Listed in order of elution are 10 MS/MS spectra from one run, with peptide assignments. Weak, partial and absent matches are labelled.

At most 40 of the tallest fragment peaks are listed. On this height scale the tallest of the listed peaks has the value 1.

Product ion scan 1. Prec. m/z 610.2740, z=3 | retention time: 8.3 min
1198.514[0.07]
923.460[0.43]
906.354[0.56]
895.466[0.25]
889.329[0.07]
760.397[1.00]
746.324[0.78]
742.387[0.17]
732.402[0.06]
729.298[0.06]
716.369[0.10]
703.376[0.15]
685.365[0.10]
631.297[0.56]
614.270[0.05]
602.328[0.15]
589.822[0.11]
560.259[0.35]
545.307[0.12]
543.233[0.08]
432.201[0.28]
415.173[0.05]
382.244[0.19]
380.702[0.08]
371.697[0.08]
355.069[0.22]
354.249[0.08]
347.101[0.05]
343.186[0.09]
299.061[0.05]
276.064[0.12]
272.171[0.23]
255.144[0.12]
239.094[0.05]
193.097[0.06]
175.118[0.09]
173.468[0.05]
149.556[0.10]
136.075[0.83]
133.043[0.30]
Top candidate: unidentified

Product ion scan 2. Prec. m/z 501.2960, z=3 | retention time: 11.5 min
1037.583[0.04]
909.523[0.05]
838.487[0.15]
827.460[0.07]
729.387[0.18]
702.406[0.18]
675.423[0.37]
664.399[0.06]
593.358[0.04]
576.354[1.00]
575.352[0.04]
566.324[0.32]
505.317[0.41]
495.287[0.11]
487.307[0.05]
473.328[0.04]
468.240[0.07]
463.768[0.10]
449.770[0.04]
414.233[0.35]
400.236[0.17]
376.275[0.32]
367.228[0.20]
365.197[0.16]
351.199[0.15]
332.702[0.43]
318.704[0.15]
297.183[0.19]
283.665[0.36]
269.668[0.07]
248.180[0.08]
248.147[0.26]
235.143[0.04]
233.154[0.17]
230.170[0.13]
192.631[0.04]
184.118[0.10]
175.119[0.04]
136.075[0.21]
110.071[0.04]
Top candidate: none found

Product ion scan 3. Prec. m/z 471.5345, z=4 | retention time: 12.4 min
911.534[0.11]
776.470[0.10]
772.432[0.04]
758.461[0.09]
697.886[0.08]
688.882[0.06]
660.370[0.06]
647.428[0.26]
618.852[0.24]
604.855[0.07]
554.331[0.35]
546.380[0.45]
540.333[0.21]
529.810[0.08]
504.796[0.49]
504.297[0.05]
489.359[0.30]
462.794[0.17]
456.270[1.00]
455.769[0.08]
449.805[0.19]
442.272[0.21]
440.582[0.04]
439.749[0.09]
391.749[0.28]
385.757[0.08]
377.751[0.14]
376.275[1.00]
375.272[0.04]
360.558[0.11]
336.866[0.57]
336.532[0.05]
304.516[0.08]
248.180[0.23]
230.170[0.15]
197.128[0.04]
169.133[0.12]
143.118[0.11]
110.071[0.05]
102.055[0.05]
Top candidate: no peptide assigned

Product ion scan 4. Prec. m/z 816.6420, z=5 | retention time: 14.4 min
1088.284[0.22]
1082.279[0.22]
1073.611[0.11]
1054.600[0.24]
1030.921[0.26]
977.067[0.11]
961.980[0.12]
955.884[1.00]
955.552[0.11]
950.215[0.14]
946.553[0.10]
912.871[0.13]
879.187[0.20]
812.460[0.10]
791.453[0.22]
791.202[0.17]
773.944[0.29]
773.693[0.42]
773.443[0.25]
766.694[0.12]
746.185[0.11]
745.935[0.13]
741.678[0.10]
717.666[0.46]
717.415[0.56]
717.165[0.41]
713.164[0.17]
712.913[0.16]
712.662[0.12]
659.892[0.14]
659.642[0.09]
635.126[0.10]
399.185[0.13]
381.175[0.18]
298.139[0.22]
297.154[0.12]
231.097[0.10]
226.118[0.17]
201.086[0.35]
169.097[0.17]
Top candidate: none found

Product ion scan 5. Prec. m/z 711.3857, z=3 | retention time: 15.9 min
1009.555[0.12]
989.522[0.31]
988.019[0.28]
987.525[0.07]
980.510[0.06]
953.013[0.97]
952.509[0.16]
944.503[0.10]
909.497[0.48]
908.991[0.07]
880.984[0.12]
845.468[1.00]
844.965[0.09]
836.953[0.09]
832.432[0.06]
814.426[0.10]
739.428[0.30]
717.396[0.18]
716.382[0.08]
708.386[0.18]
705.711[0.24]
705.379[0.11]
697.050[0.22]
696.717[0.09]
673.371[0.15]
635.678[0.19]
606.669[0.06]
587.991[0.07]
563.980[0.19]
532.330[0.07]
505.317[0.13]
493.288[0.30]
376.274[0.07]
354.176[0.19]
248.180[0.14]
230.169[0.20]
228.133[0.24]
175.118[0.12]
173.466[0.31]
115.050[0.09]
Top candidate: [TMT6plex]-EQSAALTTIRDPDEK[TMT6plex] 0.70
Fragment ions: y(1) +K[TMT6plex] 376.274; y(2) +E 505.317; y(4) +PD 717.396; b(5) 716.382; b(11)++ 708.386; b(13)++ +PD 814.426; precursor-H2O+++ 705.379; precursor-NH3+++ 705.711; tag ion 230.169

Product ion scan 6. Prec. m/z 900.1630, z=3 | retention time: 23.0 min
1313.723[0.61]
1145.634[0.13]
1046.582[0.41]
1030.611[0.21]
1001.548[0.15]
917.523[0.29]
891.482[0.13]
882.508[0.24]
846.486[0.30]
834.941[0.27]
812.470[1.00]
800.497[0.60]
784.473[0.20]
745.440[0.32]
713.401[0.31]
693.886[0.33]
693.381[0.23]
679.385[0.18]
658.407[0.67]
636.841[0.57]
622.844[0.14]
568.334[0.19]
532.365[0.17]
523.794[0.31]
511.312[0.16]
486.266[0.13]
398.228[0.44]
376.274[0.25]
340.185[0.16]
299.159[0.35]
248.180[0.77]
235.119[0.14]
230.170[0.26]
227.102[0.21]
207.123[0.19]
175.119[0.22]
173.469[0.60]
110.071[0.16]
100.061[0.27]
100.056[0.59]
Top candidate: not identified

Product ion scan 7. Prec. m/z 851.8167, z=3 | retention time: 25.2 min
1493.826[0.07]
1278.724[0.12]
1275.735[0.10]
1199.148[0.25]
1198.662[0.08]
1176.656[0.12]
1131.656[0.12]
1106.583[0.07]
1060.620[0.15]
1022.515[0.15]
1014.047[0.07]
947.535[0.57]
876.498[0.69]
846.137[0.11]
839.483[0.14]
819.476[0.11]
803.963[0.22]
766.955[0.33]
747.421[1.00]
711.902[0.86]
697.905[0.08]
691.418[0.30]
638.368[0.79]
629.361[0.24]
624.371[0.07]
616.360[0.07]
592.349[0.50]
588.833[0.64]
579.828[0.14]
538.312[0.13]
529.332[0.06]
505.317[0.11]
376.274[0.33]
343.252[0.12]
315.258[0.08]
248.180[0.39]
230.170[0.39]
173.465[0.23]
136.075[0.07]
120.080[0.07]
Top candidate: unidentified

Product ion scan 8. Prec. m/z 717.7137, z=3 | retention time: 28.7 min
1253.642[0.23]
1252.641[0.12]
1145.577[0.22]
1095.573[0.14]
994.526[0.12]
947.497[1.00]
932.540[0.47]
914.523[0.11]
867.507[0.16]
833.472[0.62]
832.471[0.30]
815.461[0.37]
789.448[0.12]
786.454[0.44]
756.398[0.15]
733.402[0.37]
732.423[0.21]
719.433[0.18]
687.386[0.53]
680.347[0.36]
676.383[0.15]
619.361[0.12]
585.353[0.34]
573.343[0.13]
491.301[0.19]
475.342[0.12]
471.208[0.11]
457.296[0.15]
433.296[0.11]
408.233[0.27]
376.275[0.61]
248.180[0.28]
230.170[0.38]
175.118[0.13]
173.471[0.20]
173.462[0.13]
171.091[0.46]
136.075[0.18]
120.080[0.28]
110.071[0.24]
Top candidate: unidentified

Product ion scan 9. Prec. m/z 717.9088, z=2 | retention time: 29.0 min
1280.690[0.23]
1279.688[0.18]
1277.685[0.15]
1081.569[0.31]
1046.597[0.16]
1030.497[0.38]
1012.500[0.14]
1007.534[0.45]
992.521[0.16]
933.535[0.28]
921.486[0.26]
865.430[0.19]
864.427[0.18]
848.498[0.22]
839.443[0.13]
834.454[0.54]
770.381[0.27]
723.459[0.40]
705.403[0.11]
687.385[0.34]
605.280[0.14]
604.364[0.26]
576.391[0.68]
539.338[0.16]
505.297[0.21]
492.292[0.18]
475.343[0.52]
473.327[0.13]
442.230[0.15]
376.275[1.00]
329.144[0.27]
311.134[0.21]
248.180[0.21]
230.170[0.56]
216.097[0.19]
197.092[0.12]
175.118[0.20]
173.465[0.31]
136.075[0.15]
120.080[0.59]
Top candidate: [TMT6plex]-LEDAQFLLTR 0.45
Fragment ions: y(1) +R 175.118; y(7) 848.498; F immonium 120.080; tag ion 230.170

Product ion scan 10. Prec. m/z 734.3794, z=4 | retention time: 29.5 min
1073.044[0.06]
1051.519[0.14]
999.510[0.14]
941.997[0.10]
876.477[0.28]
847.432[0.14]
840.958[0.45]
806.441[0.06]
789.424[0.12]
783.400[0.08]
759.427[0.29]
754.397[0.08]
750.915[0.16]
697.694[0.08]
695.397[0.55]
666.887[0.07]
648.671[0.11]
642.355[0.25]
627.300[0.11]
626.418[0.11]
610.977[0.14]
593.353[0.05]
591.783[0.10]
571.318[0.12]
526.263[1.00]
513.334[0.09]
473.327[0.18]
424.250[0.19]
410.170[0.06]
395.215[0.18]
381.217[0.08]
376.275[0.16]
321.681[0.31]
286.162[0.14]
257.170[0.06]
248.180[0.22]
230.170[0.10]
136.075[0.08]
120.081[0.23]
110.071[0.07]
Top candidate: unassigned

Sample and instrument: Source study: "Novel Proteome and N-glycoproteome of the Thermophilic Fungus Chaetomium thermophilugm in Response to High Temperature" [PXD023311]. The sample is from Thermochaetoides thermophila. Experimental condition: strain: CGMCC 3.17990; material: mycelium; medium: CCM medium; time: 3 days growth; temperature: 30, 50 and 55 °C mixed in one TMT set; fraction: 6. The enzyme used for digestion was trypsin. For these measurements the instrument was Q Exactive Plus and fragmentation was done by HCD.